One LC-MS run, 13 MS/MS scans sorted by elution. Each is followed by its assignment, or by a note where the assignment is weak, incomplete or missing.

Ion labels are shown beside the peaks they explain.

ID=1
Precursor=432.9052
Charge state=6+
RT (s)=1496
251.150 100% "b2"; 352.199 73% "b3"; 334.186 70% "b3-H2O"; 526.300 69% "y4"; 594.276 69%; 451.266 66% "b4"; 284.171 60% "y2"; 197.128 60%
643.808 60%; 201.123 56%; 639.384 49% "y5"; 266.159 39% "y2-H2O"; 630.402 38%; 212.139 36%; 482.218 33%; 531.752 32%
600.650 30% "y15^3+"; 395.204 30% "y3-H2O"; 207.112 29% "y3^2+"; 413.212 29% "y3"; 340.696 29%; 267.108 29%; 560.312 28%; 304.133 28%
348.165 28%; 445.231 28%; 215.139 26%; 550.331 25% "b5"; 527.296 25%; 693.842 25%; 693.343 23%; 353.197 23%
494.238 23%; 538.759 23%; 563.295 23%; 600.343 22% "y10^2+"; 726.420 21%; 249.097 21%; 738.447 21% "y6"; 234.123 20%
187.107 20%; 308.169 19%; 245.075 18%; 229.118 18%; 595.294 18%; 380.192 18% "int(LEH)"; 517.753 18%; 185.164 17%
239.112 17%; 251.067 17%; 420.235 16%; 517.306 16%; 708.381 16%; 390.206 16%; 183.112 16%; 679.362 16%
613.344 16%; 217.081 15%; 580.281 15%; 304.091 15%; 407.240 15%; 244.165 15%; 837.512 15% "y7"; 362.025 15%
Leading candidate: IHTVVELDENNKPHQVVILEHK isolated at M+1
Est. probability: 0.90
Other contenders: none
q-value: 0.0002

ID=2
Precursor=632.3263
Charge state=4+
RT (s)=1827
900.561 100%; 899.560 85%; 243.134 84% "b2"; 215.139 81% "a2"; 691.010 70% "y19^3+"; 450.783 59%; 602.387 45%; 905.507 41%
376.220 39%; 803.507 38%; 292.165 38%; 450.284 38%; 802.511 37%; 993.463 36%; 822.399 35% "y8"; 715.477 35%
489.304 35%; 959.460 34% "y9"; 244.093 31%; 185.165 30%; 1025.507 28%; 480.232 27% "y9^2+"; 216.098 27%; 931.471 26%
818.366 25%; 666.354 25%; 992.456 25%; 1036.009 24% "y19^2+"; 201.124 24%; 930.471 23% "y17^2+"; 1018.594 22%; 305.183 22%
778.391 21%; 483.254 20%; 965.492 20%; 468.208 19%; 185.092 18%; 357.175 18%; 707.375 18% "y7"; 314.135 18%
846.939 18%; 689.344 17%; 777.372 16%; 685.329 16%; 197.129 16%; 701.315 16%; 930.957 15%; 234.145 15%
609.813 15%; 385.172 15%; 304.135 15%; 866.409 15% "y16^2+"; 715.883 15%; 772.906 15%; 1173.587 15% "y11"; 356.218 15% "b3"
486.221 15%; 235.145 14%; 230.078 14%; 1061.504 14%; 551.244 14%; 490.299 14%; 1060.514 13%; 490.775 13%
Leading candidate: IEIVPNKDDNTLTIHDTGIGMTK isolated at M+1
Est. probability: 0.60
Other contenders: IEIVPN[Deamidated]KDDNTLTIHDTGIGMTK, probability 0.25
The extra dalton could be deamidation or an isotope peak.

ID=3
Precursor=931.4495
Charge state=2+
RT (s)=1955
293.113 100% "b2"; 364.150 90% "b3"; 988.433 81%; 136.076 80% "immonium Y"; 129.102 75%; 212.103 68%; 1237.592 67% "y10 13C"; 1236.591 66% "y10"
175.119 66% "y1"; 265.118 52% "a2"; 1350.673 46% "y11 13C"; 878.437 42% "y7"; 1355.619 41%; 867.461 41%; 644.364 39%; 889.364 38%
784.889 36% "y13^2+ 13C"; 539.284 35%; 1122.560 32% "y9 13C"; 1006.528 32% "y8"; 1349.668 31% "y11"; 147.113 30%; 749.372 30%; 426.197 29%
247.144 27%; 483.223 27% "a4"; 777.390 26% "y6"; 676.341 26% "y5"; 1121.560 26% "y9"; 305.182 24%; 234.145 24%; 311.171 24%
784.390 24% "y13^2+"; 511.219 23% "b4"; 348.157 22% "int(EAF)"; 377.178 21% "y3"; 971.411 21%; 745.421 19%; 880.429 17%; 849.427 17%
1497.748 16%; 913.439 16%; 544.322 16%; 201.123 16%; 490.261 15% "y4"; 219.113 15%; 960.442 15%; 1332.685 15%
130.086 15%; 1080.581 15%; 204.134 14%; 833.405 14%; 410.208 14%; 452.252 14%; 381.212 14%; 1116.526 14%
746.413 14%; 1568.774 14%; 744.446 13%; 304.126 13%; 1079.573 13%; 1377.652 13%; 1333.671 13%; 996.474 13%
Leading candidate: YEAFIDDKTTWISDR isolated at M+2
Est. probability: 0.99
Other contenders: none
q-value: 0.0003

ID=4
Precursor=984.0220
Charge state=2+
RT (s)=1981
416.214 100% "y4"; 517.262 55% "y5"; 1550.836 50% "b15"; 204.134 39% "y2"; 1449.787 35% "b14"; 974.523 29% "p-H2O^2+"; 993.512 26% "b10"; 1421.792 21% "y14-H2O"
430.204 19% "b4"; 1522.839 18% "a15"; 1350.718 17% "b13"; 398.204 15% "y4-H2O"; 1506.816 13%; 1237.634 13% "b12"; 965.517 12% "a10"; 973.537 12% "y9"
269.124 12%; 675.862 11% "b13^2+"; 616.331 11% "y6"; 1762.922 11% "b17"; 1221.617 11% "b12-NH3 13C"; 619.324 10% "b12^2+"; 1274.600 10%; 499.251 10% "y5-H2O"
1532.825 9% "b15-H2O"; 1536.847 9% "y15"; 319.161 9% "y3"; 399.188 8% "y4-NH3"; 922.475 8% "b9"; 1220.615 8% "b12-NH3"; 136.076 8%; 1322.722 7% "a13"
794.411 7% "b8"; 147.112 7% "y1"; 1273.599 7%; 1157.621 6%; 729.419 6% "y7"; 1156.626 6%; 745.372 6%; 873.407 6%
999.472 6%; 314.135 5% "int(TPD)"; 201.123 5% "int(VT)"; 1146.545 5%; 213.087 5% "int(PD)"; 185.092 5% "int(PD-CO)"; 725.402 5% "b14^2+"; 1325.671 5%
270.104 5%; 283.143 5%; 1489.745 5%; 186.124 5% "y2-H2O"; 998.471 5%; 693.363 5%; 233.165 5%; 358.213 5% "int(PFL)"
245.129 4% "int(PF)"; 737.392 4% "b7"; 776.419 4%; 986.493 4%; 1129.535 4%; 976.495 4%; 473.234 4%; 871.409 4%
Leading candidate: ESGRPPLGQAPFLVTPDGK isolated at M+1
Est. probability: 0.98
Other contenders: none
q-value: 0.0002

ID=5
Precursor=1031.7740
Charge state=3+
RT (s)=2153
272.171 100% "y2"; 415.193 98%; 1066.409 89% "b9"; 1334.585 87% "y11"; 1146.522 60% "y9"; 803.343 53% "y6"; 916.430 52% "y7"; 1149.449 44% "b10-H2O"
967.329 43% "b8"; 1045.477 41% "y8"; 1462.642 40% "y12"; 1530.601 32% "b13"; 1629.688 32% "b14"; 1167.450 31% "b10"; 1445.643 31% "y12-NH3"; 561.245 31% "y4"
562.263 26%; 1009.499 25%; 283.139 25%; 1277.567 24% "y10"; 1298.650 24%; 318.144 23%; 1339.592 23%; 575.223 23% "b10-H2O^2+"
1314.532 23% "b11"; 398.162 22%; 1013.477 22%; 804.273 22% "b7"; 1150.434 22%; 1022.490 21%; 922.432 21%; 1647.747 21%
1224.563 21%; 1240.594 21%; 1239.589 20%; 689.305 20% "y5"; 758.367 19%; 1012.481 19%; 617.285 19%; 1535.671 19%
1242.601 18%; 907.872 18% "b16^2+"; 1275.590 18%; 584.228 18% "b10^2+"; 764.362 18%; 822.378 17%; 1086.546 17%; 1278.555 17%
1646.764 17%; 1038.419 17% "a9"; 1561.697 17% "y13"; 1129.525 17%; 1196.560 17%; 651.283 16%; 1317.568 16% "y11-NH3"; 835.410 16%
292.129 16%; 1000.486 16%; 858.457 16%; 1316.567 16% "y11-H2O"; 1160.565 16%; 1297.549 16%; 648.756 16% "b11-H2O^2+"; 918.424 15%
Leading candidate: HGYESDDYVTFSEVQGMTELNQC[Carbamidomethyl]EPR isolated at M+2
Est. probability: 0.99
Other contenders: none
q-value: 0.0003

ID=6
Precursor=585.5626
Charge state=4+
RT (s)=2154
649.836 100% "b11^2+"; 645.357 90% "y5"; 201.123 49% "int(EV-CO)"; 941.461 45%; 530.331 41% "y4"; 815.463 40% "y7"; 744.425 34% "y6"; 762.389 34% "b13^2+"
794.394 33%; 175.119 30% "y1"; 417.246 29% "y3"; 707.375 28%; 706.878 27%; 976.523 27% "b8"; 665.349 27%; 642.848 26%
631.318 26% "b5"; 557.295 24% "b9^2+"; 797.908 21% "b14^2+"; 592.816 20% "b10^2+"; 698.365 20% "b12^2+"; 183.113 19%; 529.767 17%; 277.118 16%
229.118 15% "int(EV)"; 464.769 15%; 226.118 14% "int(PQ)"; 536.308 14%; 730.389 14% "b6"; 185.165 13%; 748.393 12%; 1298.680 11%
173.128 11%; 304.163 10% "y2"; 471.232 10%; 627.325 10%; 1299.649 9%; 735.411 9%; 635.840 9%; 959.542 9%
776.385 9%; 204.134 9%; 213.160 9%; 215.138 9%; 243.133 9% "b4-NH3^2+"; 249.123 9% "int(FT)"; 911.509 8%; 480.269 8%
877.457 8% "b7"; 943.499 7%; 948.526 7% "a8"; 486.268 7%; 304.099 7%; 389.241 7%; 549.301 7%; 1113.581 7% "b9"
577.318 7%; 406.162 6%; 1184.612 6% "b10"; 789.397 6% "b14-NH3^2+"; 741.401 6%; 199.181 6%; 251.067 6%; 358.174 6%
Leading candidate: RPFTEVFVHANPQAVDLLER isolated at M+1
Est. probability: 0.99
Other contenders: none
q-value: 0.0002

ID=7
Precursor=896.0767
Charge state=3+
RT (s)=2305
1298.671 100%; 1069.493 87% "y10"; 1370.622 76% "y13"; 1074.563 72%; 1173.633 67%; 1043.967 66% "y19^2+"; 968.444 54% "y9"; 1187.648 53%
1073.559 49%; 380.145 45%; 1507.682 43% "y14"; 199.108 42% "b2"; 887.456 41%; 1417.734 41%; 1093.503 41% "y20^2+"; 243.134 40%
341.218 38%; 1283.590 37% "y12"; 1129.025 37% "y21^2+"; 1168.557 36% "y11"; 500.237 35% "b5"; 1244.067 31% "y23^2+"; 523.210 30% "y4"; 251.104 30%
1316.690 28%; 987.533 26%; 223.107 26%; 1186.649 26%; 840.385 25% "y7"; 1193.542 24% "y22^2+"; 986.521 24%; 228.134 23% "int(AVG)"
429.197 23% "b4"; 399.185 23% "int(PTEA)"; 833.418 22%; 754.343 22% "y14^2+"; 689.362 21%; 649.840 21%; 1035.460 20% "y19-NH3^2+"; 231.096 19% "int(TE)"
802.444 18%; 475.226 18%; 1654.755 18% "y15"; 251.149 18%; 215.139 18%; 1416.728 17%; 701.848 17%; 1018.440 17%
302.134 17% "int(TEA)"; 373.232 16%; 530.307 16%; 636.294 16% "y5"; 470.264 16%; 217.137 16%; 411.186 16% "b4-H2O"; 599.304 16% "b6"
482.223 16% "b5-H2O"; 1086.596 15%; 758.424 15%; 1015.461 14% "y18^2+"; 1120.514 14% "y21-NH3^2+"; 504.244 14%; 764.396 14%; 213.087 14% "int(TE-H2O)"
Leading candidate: TPTEAVGNNFFHSDVTAGGFIGC[Carbamidomethyl]MR isolated at M+1
Est. probability: 0.99
Other contenders: none
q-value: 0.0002

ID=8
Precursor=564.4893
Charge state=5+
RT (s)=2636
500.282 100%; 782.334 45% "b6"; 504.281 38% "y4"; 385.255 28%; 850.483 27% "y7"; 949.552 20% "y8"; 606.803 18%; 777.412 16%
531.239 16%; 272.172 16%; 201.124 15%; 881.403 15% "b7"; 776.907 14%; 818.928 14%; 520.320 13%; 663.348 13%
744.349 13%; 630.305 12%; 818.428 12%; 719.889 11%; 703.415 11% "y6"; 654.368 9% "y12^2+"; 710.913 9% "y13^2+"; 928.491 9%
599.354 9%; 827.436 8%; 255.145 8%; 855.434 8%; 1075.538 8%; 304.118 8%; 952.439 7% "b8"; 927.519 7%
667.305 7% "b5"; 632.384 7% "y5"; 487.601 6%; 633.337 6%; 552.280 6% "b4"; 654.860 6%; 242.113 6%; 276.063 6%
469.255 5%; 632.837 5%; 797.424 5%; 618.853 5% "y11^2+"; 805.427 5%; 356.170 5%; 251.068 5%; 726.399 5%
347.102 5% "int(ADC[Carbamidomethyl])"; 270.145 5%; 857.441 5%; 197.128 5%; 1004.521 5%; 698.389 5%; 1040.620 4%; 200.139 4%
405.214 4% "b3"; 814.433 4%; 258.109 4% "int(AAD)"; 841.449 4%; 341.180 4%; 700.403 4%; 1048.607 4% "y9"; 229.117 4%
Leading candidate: KFEFDDVAADC[Carbamidomethyl]VLASTVVFAKPPYK isolated at M+1
Est. probability: 0.99
Other contenders: none
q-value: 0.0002

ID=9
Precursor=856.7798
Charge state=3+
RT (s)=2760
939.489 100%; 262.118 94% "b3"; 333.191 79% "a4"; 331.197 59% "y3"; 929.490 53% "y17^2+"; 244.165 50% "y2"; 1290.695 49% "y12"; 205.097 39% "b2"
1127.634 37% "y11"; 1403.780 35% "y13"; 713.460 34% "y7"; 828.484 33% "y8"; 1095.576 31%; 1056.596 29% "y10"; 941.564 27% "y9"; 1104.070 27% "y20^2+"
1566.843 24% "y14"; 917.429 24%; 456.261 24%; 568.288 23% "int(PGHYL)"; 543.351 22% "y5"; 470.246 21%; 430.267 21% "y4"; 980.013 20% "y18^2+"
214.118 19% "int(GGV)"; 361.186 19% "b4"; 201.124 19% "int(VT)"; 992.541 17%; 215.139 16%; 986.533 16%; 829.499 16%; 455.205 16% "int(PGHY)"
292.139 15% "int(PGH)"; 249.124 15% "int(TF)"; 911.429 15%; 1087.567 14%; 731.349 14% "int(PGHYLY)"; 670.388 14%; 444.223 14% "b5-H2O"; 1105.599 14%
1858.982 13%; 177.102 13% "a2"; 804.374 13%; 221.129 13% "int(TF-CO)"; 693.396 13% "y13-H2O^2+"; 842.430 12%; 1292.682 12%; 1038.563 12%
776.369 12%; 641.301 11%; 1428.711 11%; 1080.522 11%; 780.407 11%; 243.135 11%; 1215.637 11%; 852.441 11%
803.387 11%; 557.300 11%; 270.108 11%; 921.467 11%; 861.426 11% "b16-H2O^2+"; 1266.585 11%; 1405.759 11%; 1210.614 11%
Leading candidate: FGGVTFTPGHYLYADLDGIIVSPK isolated at M+1
Est. probability: 0.99
Other contenders: none
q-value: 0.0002

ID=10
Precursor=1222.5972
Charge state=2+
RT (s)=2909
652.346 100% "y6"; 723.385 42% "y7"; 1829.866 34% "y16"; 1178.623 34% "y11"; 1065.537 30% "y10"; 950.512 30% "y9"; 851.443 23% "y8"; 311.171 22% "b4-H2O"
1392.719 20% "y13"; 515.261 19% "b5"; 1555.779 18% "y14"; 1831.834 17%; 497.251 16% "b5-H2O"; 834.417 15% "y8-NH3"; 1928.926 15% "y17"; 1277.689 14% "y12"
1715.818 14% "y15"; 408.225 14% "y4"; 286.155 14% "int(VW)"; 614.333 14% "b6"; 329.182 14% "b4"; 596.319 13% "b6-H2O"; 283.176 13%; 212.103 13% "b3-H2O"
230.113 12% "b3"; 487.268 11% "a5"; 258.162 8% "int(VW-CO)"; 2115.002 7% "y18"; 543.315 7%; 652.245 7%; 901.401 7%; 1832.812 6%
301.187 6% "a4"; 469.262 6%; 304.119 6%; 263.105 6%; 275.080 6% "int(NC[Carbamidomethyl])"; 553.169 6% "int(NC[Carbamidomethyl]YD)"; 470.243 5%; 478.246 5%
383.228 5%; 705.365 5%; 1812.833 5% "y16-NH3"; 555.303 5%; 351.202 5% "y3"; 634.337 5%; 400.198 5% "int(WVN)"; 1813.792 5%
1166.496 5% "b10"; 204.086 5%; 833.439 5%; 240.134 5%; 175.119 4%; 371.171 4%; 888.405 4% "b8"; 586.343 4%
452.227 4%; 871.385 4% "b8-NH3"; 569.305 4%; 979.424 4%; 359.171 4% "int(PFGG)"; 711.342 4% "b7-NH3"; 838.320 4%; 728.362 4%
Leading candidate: AGTVWVNC[Carbamidomethyl]YDVLDVQAPFGGFK isolated at M+1
Est. probability: 0.99
Other contenders: none
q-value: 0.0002

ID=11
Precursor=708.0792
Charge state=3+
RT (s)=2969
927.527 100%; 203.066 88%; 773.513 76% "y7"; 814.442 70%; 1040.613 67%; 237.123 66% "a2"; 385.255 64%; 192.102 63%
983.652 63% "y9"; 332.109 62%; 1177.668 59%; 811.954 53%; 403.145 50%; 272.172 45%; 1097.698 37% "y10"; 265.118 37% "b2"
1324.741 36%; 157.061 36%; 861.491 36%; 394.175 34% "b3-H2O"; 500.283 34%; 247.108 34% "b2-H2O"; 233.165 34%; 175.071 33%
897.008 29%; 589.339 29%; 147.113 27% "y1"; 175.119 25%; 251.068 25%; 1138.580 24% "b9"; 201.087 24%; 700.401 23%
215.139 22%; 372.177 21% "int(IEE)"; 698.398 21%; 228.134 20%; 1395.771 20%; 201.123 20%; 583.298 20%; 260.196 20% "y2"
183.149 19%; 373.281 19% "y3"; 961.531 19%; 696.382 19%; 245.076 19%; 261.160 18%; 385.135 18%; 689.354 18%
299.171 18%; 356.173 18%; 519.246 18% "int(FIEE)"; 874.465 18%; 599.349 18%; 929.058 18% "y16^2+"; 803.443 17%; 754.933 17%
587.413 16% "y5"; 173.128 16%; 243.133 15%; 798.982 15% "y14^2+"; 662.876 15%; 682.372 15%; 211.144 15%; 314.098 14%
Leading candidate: YTFIEELKNPLSVTILIK isolated at M+1
Est. probability: 0.99
Other contenders: none
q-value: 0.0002

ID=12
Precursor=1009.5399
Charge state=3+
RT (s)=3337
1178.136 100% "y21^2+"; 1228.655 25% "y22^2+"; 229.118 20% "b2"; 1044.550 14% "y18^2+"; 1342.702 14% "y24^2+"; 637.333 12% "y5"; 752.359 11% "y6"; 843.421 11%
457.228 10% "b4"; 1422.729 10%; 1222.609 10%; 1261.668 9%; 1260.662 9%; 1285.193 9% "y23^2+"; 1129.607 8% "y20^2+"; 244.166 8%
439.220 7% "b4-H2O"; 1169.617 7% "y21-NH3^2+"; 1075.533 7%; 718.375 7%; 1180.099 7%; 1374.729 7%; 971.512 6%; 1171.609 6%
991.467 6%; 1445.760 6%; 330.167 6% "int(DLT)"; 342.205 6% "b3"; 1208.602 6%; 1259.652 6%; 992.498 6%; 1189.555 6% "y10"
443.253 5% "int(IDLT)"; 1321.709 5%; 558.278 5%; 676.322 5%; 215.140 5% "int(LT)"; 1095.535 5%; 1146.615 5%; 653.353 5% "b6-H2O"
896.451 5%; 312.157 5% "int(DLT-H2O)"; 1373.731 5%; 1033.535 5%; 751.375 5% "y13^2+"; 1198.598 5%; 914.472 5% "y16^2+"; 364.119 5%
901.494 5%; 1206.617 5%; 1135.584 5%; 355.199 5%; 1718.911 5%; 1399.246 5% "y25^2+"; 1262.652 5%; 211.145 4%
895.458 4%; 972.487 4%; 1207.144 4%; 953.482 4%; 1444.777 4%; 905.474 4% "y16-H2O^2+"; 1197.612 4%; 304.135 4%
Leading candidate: EVIDLTPGIFLNLVGVRPPQDDSEVFR isolated at M+1
Est. probability: 0.90
Other contenders: none
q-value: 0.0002

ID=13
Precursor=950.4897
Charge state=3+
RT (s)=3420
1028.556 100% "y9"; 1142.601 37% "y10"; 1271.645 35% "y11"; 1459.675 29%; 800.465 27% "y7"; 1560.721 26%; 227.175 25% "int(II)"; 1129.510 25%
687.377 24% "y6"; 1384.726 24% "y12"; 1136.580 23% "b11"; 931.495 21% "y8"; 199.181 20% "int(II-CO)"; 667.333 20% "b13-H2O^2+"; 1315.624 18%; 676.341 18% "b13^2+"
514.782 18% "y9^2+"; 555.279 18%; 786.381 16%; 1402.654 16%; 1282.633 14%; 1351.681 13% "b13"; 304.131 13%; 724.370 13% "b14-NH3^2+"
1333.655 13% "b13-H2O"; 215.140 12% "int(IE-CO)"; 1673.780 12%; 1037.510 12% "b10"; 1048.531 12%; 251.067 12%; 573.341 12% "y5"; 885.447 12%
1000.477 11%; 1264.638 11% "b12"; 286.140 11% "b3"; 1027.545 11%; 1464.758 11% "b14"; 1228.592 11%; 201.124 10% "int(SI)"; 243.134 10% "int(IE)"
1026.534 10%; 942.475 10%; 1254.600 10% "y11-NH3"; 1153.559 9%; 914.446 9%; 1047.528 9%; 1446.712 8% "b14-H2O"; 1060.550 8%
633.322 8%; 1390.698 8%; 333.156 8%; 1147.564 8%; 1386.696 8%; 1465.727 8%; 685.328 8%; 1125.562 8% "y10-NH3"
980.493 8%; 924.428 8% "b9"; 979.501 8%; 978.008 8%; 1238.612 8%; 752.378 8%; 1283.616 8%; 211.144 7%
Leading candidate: LGDPAEFGHLVQSIIENPMLNGEVIR isolated at M+1
Est. probability: 0.99
Other contenders: none
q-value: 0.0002

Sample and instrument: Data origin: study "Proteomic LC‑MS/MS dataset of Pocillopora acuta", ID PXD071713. Material from Pocillopora acuta was analysed. The sample: material: whole larvae (pool of 10); time: stage 4 settler. The protease here was trypsin. MS instrument: Q Exactive HF | fragmentation: HCD.